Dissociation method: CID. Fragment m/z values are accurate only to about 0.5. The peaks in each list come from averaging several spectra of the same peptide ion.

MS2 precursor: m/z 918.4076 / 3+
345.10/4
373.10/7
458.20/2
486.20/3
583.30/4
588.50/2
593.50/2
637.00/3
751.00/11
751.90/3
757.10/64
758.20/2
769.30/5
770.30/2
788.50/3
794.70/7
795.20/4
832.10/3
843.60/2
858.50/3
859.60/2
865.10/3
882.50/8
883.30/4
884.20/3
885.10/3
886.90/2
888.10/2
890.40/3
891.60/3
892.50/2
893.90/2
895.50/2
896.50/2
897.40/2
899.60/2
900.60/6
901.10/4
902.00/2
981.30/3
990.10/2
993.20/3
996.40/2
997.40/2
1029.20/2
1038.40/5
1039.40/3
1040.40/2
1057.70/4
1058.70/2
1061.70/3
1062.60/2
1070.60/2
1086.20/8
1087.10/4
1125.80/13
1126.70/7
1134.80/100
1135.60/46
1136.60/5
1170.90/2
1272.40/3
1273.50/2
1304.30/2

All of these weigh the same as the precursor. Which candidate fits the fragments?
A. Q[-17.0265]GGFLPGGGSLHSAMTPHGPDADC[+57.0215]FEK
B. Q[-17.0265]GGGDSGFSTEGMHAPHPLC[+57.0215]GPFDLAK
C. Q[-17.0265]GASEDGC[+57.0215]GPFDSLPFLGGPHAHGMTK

A, Q[-17.0265]GGFLPGGGSLHSAMTPHGPDADC[+57.0215]FEK.

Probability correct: 99%
Matched peaks:
769.30	y6+
981.30	y8+
1038.40	y9+
900.60	y16++
1134.80	y22++
757.10	y22+++
373.10	b4+
486.20	b5+
858.50	b18++
886.90	b19++
345.10	a4+
751.00	y22-H2O+++ or y22-NH3+++
1086.20	y21++ or b23++
1125.80	y22-H2O++ or y22-NH3++
770.30	y6+ 13C
1039.40	y9+ 13C